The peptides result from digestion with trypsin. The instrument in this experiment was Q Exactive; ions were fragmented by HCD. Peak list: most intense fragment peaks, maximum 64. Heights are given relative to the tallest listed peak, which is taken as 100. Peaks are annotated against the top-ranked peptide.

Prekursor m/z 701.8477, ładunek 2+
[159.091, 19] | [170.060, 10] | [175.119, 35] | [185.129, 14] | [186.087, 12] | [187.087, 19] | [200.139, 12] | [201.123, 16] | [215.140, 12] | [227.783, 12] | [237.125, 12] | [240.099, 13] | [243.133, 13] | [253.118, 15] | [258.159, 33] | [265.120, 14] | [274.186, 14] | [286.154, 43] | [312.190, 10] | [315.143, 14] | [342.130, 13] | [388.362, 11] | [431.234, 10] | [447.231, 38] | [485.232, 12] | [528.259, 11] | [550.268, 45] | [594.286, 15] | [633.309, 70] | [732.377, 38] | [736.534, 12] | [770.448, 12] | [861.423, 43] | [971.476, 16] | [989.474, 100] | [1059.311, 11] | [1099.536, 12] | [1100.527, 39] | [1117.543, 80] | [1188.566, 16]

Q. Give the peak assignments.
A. 175.119 y1; 447.231 y4; 633.309 y5; 732.377 y6; 861.423 y7; 989.474 y8; 1117.543 y9; 286.154 b2; 971.476 y8-H2O; 1099.536 y9-H2O; 550.268 y9-H2O++; 258.159 a2; 186.087 int AN; 315.143 int WQ; 485.232 int QQEV; 159.091 imm(W)

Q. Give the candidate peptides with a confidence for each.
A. VWQQEVWSANR (prob. 98%)